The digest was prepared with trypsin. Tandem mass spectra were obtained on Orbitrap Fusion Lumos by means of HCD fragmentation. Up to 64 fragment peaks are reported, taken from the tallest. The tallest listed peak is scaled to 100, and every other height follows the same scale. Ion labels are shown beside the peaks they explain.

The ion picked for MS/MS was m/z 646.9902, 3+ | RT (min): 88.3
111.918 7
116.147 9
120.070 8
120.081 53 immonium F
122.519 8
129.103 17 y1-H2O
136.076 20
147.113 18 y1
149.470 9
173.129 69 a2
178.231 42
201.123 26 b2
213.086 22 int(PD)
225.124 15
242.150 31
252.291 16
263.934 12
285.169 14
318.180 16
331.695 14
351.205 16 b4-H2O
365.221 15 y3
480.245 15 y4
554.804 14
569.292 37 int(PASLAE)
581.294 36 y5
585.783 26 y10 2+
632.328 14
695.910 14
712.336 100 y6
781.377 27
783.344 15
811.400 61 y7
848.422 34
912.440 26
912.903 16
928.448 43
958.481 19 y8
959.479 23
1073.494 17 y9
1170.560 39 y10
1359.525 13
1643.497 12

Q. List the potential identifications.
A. SLPASLAEPDFVMTDFAK
Confidence in the match: 99%
Other candidates: nothing close

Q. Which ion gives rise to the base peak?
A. What appears at m/z 712.336 is y6, namely the last 6 residues (MTDFAK), charge 1+.

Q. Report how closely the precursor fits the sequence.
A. theoretical_mz=646.9888; error=+2.2 ppm.

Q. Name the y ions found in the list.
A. y1, y3, y4, y5, y6, y7, y8, y9 and y10.